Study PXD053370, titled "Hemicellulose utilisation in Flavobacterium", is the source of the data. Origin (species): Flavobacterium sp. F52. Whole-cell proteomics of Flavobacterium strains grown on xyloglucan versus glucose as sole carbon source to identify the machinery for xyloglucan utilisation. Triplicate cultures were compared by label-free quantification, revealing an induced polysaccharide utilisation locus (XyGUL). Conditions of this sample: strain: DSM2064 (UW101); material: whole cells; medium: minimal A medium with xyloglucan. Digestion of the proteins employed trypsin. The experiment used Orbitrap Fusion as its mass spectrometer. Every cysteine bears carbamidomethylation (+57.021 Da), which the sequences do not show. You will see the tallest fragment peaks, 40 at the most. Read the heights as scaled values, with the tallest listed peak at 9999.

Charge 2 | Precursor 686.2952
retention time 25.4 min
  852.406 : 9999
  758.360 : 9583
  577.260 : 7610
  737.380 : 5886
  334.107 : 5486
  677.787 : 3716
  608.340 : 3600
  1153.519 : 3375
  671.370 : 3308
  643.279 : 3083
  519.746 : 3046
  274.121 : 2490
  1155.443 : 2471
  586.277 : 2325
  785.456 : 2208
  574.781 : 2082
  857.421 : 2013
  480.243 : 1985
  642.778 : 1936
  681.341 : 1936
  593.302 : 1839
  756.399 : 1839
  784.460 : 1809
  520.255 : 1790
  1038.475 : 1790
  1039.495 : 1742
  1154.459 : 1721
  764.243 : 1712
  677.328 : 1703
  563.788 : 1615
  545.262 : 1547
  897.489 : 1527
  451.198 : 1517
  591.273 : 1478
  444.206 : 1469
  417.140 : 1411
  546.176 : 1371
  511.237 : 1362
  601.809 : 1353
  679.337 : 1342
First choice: SMDWDEKFDAK
Chance of being right: 99%
Molecular formula: C60H86N14O21S
Matched intensity: 50%
Cleavages seen: 8 of 10
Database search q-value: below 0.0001
Peak annotations: 334.107 (b3), 417.140 (internal-DWD), 480.243 (y4), 511.237 (y8-NH3++), 519.746 (y8++), 577.260 (y9++), 608.340 (y5), 642.778 (y10++), 677.787 (prec-NH3++), 737.380 (y6), 764.243 (b6), 852.406 (y7), 1038.475 (y8), 1153.519 (y9), 1154.459 (b9)